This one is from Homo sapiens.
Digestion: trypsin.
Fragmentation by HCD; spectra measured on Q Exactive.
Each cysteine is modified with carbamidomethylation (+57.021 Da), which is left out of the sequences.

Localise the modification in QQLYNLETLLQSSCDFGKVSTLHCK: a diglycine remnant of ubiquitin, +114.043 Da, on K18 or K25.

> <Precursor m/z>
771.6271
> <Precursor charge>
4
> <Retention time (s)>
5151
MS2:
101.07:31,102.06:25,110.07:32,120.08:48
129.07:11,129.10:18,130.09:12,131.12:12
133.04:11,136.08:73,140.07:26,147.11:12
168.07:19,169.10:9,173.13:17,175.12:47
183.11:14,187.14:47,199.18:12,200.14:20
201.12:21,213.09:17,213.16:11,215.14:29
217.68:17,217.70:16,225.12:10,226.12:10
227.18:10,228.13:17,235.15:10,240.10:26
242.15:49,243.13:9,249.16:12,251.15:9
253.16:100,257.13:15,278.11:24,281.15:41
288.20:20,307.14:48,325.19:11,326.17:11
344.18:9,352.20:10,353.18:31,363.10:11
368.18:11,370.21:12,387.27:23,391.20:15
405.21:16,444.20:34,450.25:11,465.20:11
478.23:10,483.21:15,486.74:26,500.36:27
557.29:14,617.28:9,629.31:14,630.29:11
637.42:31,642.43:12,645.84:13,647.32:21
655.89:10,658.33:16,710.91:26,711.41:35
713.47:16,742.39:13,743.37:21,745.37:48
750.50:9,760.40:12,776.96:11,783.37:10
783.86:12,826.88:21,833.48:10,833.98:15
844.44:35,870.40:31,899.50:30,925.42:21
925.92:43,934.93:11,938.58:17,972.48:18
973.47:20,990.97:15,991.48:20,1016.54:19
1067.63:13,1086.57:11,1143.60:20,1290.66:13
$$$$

A modification at K18 accounts for y2 at 307.14, y6 at 745.37 and y7 at 844.44, whereas one at K25 does not. K18 bears the modification, and the peptide is QQLYNLETLLQSSCDFGK(+114.04)VSTLHCK.

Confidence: very strong, 99%
Peak assignments: 147.11 is y1; 307.14 is y2; 444.20 is y3; 557.29 is y4; 658.33 is y5; 745.37 is y6; 844.44 is y7; 1086.57 is y8; 1143.60 is y9; 1290.66 is y10; 645.84 is y10²⁺; 783.37 is y12²⁺; 826.88 is y13²⁺; 870.40 is y14²⁺; 990.97 is y16²⁺; 257.13 is b2; 370.21 is b3; 647.32 is b5; 760.40 is b6; 129.10 is y1-H2O; 130.09 is y1-NH3; 925.42 is y15-H2O²⁺; 925.92 is y15-NH3²⁺; 240.10 is b2-NH3; 352.20 is b3-H2O; 353.18 is b3-NH3; 629.31 is b5-H2O; 630.29 is b5-NH3; 742.39 is b6-H2O; 743.37 is b6-NH3; 972.48 is b8-H2O; 973.47 is b8-NH3; 101.07 is a1; 187.14 is internal-TL-CO; 199.18 is internal-LL-CO; 200.14 is internal-NL-CO; 215.14 is internal-TL; 225.12 is internal-LE-H2O; 227.18 is internal-LL; 228.13 is internal-NL; 242.15 is internal-QL; 243.13 is internal-LE; 251.15 is internal-LH; 278.11 is internal-YN; 326.17 is internal-LET-H2O; 344.18 is internal-LET; 363.10 is internal-SCD; 391.20 is internal-LYN; 405.21 is internal-QLY; 102.06 is immonium E; 110.07 is immonium H; 120.08 is immonium F; 133.04 is immonium C(cam); 136.08 is immonium Y; 783.86 is y12²⁺ isotope; 991.48 is y16²⁺ isotope